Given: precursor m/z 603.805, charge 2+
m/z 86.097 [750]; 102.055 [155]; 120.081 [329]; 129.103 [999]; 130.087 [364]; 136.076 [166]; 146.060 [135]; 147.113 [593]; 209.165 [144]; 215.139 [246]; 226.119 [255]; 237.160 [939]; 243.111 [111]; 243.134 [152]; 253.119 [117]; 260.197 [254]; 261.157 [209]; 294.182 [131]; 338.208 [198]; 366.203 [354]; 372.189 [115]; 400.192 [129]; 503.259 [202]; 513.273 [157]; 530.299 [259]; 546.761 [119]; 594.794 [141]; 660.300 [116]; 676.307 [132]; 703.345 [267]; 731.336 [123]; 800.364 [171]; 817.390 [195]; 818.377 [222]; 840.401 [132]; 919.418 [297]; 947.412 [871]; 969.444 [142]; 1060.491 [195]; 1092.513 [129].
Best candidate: M[Oxidation]VQIQN[Deamidated]SEIK
Posterior probability: 0.55
Lower-ranked matches: M[Oxidation]VQIQ[Deamidated]NSEIK [0.25]; M[Oxidation]VQ[Deamidated]IQNSEIK [0.15]
Observed mass: 1205.595 Da
Ion assignments, taking the likeliest candidate:
mz,ion
86.10,imm(L/I)
102.06,imm(E)
129.10,y1-H2O
130.09,y1-NH3
147.11,y1
260.20,y2
530.30,y9²⁺
594.79,precursor-H2O²⁺
703.35,a6
731.34,b6
800.36,b7-H2O
818.38,b7
919.42,a8
947.41,b8
1060.49,b9

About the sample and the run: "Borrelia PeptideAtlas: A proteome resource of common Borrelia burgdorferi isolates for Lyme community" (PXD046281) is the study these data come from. The sample derives from Borreliella burgdorferi. The sample: run type: fraction series; strain: B31-5A4; extract: total proteome, high pH reversed-phase fractionation; fraction: fraction 10.